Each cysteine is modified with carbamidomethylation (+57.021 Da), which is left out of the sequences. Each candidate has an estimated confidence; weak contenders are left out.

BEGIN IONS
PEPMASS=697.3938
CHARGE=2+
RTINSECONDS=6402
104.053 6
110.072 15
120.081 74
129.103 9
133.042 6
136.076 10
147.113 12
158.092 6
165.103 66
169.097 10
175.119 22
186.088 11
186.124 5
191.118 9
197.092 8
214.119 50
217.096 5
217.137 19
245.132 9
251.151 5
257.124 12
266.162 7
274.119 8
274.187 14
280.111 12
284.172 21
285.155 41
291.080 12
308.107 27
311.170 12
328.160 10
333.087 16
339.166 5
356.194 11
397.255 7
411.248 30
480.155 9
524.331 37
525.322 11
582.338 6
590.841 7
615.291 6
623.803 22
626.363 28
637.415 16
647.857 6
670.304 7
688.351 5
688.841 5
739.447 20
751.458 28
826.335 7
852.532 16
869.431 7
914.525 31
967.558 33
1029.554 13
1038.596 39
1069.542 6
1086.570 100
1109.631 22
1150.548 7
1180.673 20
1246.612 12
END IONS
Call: VNAAADLITQIHK
Conf.: 99%
Modified residues: none
Elemental formula: C61H104N18O19
Calculated monoisotopic mass: 1392.7725 Da
Precursor error: +0.4 ppm
Backbone bonds with an ion: 11 of 12
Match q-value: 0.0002
From protein: Fatty acid synthase (FASN, P12276)
Location: 2398-2410
Ion assignments: b2 = 214.119; b3 = 285.155; y9 = 1038.596; y8 = 967.558; y5 = 626.363; y10 = 1109.631; y2 = 284.172; y11 = 1180.673; y6 = 739.447; y7 = 852.532; Imm-H = 110.072; internal NAA = 257.124; y1 = 147.113; b4 = 356.194; internal NAAA = 328.160; y1-H2O = 129.103; b2-NH3 = 197.092; y2-H2O = 266.162; y3 = 397.255; y11^2 = 590.841; y12^2 = 647.857; b4-NH3 = 339.166; a2 = 186.124
Looks chimeric with: FCGDYNILHVR (2+), giving y1 = 175.119; y2 = 274.187; b2 = 308.107; y3 = 411.248; b4 = 480.155; y4 = 524.331; y5 = 637.415; y6 = 751.458; y7 = 914.525; y8 = 1029.554; y9 = 1086.570

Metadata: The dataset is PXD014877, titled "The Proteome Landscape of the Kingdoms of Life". Experimental condition: organism: Gallus gallus; fraction: high-pH fraction 7. The digesting enzyme was trypsin. Acquisition details: instrument Q Exactive, fragmentation HCD.